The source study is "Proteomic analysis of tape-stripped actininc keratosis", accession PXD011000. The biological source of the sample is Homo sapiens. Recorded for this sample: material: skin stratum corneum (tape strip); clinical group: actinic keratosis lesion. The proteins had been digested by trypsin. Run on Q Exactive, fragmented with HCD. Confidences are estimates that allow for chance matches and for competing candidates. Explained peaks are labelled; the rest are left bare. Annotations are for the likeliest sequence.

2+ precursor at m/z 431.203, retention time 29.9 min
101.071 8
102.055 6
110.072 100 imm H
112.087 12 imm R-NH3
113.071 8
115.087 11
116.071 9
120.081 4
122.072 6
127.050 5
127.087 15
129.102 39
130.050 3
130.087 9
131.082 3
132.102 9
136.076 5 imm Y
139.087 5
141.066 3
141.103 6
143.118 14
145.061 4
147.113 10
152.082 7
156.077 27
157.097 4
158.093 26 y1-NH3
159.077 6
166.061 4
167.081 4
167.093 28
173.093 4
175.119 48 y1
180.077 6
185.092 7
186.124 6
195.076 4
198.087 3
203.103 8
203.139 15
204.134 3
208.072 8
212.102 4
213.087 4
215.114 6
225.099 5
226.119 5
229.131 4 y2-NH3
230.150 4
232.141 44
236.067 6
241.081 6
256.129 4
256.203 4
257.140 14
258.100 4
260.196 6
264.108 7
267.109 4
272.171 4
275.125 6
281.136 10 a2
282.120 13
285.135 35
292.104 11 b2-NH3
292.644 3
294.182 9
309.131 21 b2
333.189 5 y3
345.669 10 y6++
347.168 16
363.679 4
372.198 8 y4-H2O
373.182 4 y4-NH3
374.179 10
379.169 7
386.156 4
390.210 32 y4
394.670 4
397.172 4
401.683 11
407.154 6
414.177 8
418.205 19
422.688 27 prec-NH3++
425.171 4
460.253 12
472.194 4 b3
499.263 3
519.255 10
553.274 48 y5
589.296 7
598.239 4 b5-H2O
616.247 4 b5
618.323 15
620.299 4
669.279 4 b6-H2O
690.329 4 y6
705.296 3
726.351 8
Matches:
1. [Carbamidomethyl]-NHYGSAR [80%]
2. NH[Carbamidomethyl]YGSAR [10%]
These differ only in where the modification sits.
Measured neutral mass: 860.391 Da